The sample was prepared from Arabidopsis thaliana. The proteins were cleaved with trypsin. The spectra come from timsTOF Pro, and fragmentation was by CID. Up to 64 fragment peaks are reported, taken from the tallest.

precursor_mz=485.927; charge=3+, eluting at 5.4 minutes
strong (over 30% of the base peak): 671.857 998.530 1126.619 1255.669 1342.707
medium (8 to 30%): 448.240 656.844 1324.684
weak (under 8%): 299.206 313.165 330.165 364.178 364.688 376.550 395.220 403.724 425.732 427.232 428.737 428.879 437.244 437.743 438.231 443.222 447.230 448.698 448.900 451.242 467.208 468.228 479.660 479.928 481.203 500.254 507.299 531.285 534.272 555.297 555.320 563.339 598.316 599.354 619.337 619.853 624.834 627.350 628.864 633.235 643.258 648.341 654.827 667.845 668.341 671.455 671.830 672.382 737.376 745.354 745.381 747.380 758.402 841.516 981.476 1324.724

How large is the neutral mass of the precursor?
1454.759 Da; that is (m/z − 1.00728) times 3.

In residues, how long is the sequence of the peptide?
The peptide has 13 residues.

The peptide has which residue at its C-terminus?
Arginine (R).

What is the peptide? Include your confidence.
ISEKPRPNSGQSR (prob. 99%)

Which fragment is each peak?
y4 at 447.230, y5 at 534.272, y7 at 745.354, y8²⁺ at 451.242, y9 at 998.530, y10 at 1126.619, y11 at 1255.669, y12 at 1342.707, y12²⁺ at 671.857, y12³⁺ at 448.240, b3 at 330.165, b5 at 555.320, y7-H2O²⁺ at 364.178, y9-NH3 at 981.476, y10-NH3²⁺ at 555.297, y11-H2O²⁺ at 619.337, y12-H2O at 1324.684, precursor-H2O³⁺ at 479.928